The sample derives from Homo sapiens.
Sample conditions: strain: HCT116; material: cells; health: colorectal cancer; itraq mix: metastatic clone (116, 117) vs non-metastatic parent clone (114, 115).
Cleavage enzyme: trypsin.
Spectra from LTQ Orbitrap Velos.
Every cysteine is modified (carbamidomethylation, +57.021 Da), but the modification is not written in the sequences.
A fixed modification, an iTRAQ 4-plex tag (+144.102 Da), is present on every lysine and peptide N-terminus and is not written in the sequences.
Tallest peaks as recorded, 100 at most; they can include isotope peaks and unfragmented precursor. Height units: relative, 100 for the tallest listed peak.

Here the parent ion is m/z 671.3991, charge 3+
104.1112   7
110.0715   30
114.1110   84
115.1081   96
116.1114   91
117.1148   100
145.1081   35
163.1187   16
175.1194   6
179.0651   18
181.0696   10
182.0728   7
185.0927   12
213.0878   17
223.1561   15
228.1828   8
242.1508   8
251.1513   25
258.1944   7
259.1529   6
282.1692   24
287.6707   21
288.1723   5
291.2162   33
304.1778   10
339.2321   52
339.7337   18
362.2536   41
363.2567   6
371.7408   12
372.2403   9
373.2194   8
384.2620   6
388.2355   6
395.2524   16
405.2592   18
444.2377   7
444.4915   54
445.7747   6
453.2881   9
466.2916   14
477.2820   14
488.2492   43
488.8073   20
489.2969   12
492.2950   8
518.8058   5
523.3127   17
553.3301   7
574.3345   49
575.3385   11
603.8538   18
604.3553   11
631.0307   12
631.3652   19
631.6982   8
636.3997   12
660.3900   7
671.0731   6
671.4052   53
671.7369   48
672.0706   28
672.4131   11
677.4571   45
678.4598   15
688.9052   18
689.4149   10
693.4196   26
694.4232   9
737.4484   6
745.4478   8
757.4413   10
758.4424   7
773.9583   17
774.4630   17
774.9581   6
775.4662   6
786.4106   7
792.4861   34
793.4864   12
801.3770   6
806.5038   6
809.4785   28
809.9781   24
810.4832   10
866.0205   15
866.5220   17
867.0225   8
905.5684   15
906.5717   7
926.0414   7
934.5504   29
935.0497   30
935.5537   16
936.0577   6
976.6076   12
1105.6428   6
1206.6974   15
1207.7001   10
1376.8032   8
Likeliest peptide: HLAGLGLTEAIDKNK
Certainty: very high, 99%
Mass error: -1.8 ppm
Cleavages seen: 14 of 14
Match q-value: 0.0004
Species: Homo sapiens
Precursor neutral mass: 2011.175 Da
Fragment annotation: 110.0715 -> imm H | 114.1110 -> tag reporter | 115.1081 -> tag reporter | 116.1114 -> tag reporter | 117.1148 -> tag reporter | 145.1081 -> intact tag | 242.1508 -> internal-LAG | 282.1692 -> b1 | 291.2162 -> y1 | 339.2321 -> y3++ | 339.7337 -> y3++ iso1 | 388.2355 -> y2-NH3 | 395.2524 -> b2 | 405.2592 -> y2 | 453.2881 -> y5++ | 466.2916 -> b3 | 488.8073 -> y6++ | 518.8058 -> b9++ | 523.3127 -> b4 | 553.3301 -> y7++ | 603.8538 -> y8++ | 604.3553 -> y8++ iso1 | 636.3997 -> b5 | 660.3900 -> y9++ | 671.4052 -> precursor+++ | 671.7369 -> precursor+++ iso1 | 672.0706 -> precursor+++ iso2 | 677.4571 -> y3 | 678.4598 -> y3 iso1 | 688.9052 -> y10++ | 693.4196 -> b6 | 694.4232 -> b6 iso1 | 745.4478 -> y11++ | 773.9583 -> y12++ | 774.4630 -> y12++ iso1 | 774.9581 -> y12++ iso2 | 775.4662 -> y12++ iso3 | 792.4861 -> y4 | 793.4864 -> y4 iso1 | 806.5038 -> b7 | 809.4785 -> y13++ | 809.9781 -> y13++ iso1 | 810.4832 -> y13++ iso2 | 866.0205 -> y14++ | 866.5220 -> y14++ iso1 | 867.0225 -> y14++ iso2 | 905.5684 -> y5 | 906.5717 -> y5 iso1 | 976.6076 -> y6 | 1105.6428 -> y7 | 1206.6974 -> y8 | 1207.7001 -> y8 iso1 | 1376.8032 -> y10